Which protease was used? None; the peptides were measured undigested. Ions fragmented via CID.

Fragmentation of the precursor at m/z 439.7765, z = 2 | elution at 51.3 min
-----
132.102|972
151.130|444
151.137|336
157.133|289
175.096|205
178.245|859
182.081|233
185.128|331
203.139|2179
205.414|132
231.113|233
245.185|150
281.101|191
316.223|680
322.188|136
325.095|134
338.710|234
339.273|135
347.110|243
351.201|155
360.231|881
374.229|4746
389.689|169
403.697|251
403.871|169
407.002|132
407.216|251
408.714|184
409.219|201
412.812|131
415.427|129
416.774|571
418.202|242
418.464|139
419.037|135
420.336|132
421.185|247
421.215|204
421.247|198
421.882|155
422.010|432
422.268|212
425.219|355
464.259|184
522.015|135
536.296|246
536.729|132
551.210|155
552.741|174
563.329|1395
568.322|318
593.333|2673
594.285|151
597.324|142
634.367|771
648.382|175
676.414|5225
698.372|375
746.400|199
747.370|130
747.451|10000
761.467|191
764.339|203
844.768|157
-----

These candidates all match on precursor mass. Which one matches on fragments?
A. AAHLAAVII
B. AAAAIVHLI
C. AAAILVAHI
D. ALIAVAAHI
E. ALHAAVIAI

E fits best. b and y ions matched in the spectrum: 6 for A, 5 for B, 3 for C, 4 for D and 11 for E.

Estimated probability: 0.98
Labelled peaks:
132.102 → y1
157.133 → a2
185.128 → b2
203.139 → y2
316.223 → y3
322.188 → b3
338.710 → b7^2
374.229 → b8^2
464.259 → b5
563.329 → b6
676.414 → b7
747.451 → b8